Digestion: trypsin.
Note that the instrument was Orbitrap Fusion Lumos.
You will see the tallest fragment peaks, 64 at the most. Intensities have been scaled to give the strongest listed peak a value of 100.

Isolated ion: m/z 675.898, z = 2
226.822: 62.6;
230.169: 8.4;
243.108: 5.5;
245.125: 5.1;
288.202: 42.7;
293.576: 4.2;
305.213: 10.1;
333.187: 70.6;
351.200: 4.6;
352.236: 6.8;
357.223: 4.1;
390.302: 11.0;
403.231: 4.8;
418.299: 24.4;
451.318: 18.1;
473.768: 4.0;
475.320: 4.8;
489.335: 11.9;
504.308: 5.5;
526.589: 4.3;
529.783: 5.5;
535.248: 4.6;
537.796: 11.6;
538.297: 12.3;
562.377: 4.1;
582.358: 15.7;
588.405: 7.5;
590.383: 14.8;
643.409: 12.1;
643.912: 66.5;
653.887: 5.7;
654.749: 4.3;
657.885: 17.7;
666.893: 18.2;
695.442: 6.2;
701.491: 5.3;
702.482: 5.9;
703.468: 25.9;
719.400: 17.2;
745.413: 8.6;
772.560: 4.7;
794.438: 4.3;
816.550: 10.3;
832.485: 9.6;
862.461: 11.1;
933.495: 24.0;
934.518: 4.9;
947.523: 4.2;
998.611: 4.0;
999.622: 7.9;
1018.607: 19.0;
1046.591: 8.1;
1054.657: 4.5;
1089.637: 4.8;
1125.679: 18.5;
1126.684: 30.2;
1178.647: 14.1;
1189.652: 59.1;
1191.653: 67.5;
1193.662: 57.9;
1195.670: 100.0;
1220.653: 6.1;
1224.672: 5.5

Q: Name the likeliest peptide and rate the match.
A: [TMTpro]-LATLLSDASR
Confidence: 99%

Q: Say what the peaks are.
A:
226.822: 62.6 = unknown;
230.169: 8.4 = unknown;
243.108: 5.5 = unknown;
245.125: 5.1 = y2-NH3;
288.202: 42.7 = unknown;
293.576: 4.2 = unknown;
305.213: 10.1 = tag ion;
333.187: 70.6 = y3;
351.200: 4.6 = unknown;
352.236: 6.8 = unknown;
357.223: 4.1 = unknown;
390.302: 11.0 = a1;
403.231: 4.8 = unknown;
418.299: 24.4 = b1;
451.318: 18.1 = unknown;
473.768: 4.0 = unknown;
475.320: 4.8 = unknown;
489.335: 11.9 = b2;
504.308: 5.5 = unknown;
526.589: 4.3 = unknown;
529.783: 5.5 = unknown;
535.248: 4.6 = y5;
537.796: 11.6 = unknown;
538.297: 12.3 = unknown;
562.377: 4.1 = unknown;
582.358: 15.7 = unknown;
588.405: 7.5 = unknown;
590.383: 14.8 = b3;
643.409: 12.1 = unknown;
643.912: 66.5 = unknown;
653.887: 5.7 = unknown;
654.749: 4.3 = unknown;
657.885: 17.7 = unknown;
666.893: 18.2 = precursor-H2O++;
695.442: 6.2 = unknown;
701.491: 5.3 = unknown;
702.482: 5.9 = unknown;
703.468: 25.9 = b4;
719.400: 17.2 = unknown;
745.413: 8.6 = unknown;
772.560: 4.7 = unknown;
794.438: 4.3 = unknown;
816.550: 10.3 = b5;
832.485: 9.6 = unknown;
862.461: 11.1 = y8;
933.495: 24.0 = y9;
934.518: 4.9 = unknown;
947.523: 4.2 = unknown;
998.611: 4.0 = unknown;
999.622: 7.9 = unknown;
1018.607: 19.0 = b7;
1046.591: 8.1 = unknown;
1054.657: 4.5 = unknown;
1089.637: 4.8 = b8;
1125.679: 18.5 = unknown;
1126.684: 30.2 = unknown;
1178.647: 14.1 = unknown;
1189.652: 59.1 = unknown;
1191.653: 67.5 = unknown;
1193.662: 57.9 = unknown;
1195.670: 100.0 = unknown;
1220.653: 6.1 = unknown;
1224.672: 5.5 = unknown

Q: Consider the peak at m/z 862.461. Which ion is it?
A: Identity of m/z 862.461: y8 - the last 8 residues (TLLSDASR), charge 1+.

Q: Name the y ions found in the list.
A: y3, y5, y8 and y9.